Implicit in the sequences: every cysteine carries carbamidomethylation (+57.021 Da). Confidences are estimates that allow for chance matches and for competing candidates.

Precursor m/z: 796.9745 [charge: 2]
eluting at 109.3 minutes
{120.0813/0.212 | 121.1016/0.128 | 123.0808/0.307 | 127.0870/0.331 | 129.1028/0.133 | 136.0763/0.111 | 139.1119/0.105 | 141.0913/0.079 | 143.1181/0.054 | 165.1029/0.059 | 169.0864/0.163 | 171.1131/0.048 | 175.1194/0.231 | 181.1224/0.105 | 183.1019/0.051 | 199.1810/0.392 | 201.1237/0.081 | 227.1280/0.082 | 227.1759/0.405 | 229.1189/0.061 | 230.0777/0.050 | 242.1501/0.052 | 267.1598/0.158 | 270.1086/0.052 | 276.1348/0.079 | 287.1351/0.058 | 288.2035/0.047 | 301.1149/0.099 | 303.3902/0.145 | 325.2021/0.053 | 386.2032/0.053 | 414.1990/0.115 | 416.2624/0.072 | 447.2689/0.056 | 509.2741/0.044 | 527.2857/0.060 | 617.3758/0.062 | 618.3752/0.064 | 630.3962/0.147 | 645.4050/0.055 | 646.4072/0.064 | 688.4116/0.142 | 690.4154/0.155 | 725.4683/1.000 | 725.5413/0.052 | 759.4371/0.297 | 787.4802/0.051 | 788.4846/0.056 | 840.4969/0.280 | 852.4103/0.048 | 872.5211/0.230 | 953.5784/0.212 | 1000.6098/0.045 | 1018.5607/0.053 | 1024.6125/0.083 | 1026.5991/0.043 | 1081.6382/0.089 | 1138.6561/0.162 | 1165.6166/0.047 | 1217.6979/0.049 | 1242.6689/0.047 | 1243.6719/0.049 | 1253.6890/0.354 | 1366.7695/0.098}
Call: LLLDGGAIDPQLIVR
Confidence in the match: 99%
Modified residues: none | Monoisotopic mass: 1591.9297 Da | Mass error: +3.0 ppm | Share of listed intensity explained: 42% | Protein match: Elongation factor 1-alpha (tuf, Q6LXI1) | Species: Methanococcus maripaludis | Measured neutral mass: 1591.934 Da
What each peak is: {"175.1194": "y1", "199.1810": "a2", "227.1759": "b2", "230.0777": "internal DGG", "242.1501": "internal GAI", "301.1149": "internal DGGA", "725.4683": "y6", "840.4969": "y7", "953.5784": "y8", "1024.6125": "y9", "1081.6382": "y10", "1138.6561": "y11", "1253.6890": "y12", "1366.7695": "y13"}

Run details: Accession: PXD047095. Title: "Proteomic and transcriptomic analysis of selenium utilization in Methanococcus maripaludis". The sample originates from Methanococcus maripaludis. Recorded for this sample: strain: JJ (DSM 2067); genome: CP026606; material: cells; medium: McSe medium. Proteins were digested with trypsin. Instrument used: Q Exactive. Fragmentation used: HCD.